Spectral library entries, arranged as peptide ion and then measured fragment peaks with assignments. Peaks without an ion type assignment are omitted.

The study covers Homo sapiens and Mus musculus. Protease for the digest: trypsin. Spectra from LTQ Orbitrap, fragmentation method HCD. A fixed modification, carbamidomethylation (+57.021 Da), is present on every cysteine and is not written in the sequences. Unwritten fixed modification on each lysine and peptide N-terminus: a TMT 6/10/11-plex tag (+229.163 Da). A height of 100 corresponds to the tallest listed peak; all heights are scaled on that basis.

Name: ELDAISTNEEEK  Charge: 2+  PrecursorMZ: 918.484
229.118 3 internal LD
230.170 78 tag ion
300.155 4 internal LDA
331.217 22 a1
359.212 37 b1
376.276 26 y1
444.301 6 a2
472.297 13 b2
505.318 14 y2
587.323 100 b3
630.366 6 a4
634.360 10 y3
658.360 45 b4
743.449 9 a5
745.391 3 y4-H2O
763.402 6 y4
771.444 18 b5
840.465 4 b6-H2O
858.476 7 b6
860.419 3 y5-NH3
877.445 6 y5
941.513 3 b7-H2O
978.493 7 y6
1065.524 17 y7
1073.565 4 b8
1178.609 5 y8
1202.610 3 b9
1249.646 7 y9
Match confidence: confident, 99%

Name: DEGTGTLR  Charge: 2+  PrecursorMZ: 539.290
112.087 7 immonium R-NH3
158.092 26 y1-NH3
175.119 100 y1
230.170 28 tag ion
271.176 18 y2-NH3
288.203 9 y2
345.197 33 b1
446.245 11 a2
446.272 7 y4
474.240 19 b2
530.285 18 p-H2O(2+)
531.262 17 b3
604.313 7 a4
604.340 34 y6
632.309 23 b4
671.319 7 b5-H2O
689.330 49 b5
715.371 11 y7-H2O
733.382 82 y7
762.383 37 a6
772.367 36 b6-H2O
790.377 60 b6
Match confidence: confident, 99%